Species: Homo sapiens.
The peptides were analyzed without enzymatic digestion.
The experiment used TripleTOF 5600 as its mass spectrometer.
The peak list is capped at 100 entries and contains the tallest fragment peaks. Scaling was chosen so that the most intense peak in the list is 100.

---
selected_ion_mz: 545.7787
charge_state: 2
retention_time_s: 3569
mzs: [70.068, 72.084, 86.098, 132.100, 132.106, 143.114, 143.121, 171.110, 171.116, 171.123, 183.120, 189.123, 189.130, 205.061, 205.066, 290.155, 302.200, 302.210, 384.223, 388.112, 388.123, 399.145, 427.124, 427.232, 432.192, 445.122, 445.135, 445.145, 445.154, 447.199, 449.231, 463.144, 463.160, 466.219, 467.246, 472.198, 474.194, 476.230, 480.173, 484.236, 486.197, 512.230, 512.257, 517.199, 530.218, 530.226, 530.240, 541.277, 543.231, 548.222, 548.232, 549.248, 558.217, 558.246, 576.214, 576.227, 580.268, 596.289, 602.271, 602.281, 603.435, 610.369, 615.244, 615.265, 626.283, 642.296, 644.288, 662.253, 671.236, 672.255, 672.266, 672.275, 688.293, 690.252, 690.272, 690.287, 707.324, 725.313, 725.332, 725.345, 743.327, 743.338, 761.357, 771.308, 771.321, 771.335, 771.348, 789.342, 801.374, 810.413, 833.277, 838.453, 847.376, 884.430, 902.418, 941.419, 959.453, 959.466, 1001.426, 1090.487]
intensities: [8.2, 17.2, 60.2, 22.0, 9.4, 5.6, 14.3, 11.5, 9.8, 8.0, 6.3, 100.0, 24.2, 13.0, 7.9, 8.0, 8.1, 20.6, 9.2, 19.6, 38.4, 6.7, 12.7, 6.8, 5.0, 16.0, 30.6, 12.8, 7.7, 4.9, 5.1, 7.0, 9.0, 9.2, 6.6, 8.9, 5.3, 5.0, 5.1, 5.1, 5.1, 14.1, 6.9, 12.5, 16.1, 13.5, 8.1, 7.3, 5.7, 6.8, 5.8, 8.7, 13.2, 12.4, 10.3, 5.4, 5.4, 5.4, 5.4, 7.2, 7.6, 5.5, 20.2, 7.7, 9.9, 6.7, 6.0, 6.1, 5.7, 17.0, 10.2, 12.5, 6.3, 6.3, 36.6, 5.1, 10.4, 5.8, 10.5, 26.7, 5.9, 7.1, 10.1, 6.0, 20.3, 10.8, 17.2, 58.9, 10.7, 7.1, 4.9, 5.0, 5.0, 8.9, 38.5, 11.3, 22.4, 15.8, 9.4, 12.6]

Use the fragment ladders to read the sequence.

For the precursor at m/z 545.7787 in charge state 2+, the neutral mass is 1089.543 Da.

With water plus a proton (19.018) as the starting point, the y ladder from the C-terminus reads:
y1 132.100: +113.082 = L/I
y2 189.123: +57.023 = G
y3 302.210: +113.087 = L/I
Subtract the last y ion from the whole peptide (MH+): 788.34 = a stretch that the mass alone does not identify

Series: b; read from: N-terminus; start: a proton (1.007):
b? 463.144: +462.137 = a stretch that the mass alone does not identify
b? 576.227: +113.083 = L/I
b? 690.272: +114.045 = a mass that would fit N, or G + G
b? 789.342: +99.070 = V
b? 902.418: +113.076 = L/I
b? 959.453: +57.035 = G
Step from the last b ion to MH+ less water: 113.09 = L/I

That gives [gap 462.137]L[gap 114.045]VLGL; these steps do not settle the rest. Mass does not tell L from I, so L stands for either.

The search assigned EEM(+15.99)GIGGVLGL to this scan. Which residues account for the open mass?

462.137: EEM(+15.99)G, 462.142 by calculation
114.045: GG, 114.043 by calculation
Total: 1089.538 Da calculated, 1089.543 Da from the precursor.

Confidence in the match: very strong
Fragment annotation: [(189.123, "y_2"), (86.098, "immonium L/I"), (789.342, "b_8"), (902.418, "b_9"), (690.272, "b_7"), (445.135, "b_4-H2O"), (725.345, "b_8-CH4SO"), (959.453, "b_10"), (132.100, "y_1"), (302.210, "y_3"), (615.244, "b_6-H2O"), (388.112, "b_3-H2O"), (512.230, "b_5-CH4SO"), (558.217, "b_5-H2O"), (171.110, "y_2-H2O"), (941.419, "b_10-H2O"), (771.335, "b_8-H2O"), (672.266, "b_7-H2O"), (884.430, "b_9-H2O"), (463.144, "b_4"), (548.232, "a_5"), (576.227, "b_5")]